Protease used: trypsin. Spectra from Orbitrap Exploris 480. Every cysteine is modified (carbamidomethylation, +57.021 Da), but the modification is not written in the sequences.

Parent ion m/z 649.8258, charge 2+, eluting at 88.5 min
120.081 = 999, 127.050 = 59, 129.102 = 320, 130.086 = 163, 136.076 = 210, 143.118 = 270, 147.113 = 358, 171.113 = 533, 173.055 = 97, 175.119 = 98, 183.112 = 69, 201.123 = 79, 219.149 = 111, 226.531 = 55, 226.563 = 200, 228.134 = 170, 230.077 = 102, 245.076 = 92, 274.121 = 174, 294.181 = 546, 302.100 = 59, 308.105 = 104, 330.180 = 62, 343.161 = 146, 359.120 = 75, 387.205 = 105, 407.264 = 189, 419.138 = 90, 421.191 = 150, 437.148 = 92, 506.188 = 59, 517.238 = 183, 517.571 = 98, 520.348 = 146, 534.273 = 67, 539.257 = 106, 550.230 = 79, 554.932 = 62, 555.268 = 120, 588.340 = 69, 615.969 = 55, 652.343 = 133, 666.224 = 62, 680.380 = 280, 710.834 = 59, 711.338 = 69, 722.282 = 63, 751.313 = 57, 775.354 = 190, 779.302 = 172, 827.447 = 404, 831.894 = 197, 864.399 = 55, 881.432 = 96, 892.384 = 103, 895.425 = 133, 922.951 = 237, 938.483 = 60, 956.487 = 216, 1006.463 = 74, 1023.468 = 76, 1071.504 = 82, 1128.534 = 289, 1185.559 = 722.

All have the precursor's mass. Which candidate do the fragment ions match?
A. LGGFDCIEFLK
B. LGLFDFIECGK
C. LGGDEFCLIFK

It's C: LGGDEFCLIFK.

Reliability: confident, 99%
Marked peaks: immonium F = 120.081, y1-H2O = 129.102, y1-NH3 = 130.086, a2 = 143.118, y1 = 147.113, b2 = 171.113, internal-GD = 173.055, b3 = 228.134, internal-GGD = 230.077, internal-DE = 245.076, internal-CL = 274.121, y2 = 294.181, internal-GDE = 302.100, internal-FC = 308.105, b4 = 343.161, internal-GGDE = 359.120, internal-CLI = 387.205, y3 = 407.264, internal-EFC-H2O = 419.138, internal-FCL = 421.191, internal-EFC = 437.148, y4 = 520.348, internal-FCLI = 534.273, internal-EFCL = 550.230, y5 = 680.380, b7 = 779.302, y6 = 827.447, b8 = 892.384, y7-H2O = 938.483, y7 = 956.487, y9 = 1128.534, y10 = 1185.559